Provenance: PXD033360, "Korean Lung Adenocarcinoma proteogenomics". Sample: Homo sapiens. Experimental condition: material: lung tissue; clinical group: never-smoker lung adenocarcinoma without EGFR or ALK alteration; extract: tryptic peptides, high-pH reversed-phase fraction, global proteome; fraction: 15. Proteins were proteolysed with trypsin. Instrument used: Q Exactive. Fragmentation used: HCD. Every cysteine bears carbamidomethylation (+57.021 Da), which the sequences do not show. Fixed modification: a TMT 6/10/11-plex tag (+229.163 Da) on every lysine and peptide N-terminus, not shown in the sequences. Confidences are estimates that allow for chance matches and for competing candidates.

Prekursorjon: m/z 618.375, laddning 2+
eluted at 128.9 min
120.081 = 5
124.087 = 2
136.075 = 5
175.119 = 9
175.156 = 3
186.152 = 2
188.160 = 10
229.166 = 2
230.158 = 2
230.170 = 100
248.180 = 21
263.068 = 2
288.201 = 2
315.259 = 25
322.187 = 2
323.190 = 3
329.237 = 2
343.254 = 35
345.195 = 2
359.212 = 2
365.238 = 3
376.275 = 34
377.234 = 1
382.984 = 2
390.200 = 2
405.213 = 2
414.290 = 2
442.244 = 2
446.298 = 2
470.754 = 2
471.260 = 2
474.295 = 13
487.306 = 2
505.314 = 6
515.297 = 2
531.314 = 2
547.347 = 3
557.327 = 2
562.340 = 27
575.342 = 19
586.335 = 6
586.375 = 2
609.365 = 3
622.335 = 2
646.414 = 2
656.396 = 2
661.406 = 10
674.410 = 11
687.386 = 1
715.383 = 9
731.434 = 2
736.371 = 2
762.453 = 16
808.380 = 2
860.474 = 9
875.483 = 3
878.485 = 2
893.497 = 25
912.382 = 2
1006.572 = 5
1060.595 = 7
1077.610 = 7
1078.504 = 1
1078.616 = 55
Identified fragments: 376.275 = y1; 505.314 = y2; 562.340 = y3; 661.406 = y4; 762.453 = y5; 893.497 = y6; 343.254 = b1; 474.295 = b2; 575.342 = b3; 674.410 = b4; 731.434 = b5; 860.474 = b6; 487.306 = y2-H2O; 875.483 = y6-H2O; 557.327 = b3-H2O; 656.396 = b4-H2O; 315.259 = a1; 446.298 = a2; 547.347 = a3; 646.414 = a4; 609.365 = p-H2O^2; 230.170 = cleaved tag
Ranked matches:
1) IMTVGEK	99%
Calculated mass: 1234.7361 Da
Share of listed intensity explained: 64%
Bonds covered: 6 of 6
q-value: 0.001
Neutral mass: 1234.735 Da
Stretches of unproven order: none